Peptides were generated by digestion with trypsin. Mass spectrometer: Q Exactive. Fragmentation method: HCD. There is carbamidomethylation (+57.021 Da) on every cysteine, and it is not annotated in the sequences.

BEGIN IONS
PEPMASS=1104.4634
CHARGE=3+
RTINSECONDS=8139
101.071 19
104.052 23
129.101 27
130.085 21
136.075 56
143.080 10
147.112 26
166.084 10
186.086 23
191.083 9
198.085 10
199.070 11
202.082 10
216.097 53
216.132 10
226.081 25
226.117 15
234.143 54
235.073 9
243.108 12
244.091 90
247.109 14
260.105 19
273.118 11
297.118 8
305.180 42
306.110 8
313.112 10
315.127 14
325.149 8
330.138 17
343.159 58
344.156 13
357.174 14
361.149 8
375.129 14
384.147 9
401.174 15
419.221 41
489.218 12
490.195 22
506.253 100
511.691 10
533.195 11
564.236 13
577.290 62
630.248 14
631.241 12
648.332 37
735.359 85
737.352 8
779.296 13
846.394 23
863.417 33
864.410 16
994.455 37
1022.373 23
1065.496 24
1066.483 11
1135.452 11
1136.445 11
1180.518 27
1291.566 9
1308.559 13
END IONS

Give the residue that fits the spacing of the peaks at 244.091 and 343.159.
Observed 99.068, residue mass 99.068, matched to valine (V).

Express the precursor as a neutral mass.
It comes to 3310.368 Da, via (m/z − 1.00728) × 3.

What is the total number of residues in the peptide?
Residue count: 31.

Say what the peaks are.
101.071 immonium Q; 104.052 immonium M; 129.101 y1-H2O; 130.085 y1-NH3; 136.075 immonium Y; 143.080 int AA; 147.112 y1; 186.086 int NA; 202.082 int SN; 216.097 a2; 216.132 y2-H2O; 226.081 b2-H2O; 234.143 y2; 235.073 int M[Oxidation]S; 243.108 int QN; 244.091 b2; 247.109 int VM[Oxidation]; 260.105 int MQ; 273.118 int NAS; 305.180 y3; 306.110 int M[Oxidation]SA; 315.127 int QDA; 325.149 b3-H2O; 330.138 int SQN; 343.159 b3; 344.156 int AASN; 357.174 int NEI; 375.129 int MNE; 401.174 int SQNA; 419.221 y4; 489.218 y10-NH3 2+; 490.195 b4; 506.253 y5; 577.290 y6; 630.248 b6-H2O; 631.241 b6-NH3; 648.332 y7; 735.359 y8; 779.296 b7; 846.394 y9-NH3; 863.417 y9; 994.455 y10; 1065.496 y11; 1180.518 y12

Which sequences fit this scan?
#1 NEVM[Oxidation]SAMNEIYSQNASSMQDAMQSAASNASK [high]

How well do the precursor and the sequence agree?
Calculation gives m/z 1104.4688, hence an error of -4.9 ppm.

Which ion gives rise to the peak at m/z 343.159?
The ion at m/z 343.159 is b3, corresponding to the first 3 residues (NEV), charge 1+.

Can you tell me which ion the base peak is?
Peak m/z 506.253 -> y5: the last 5 residues (SNASK), charge 1+.

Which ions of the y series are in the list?
y1, y2, y3, y4, y5, y6, y7, y8, y9, y10, y11 and y12.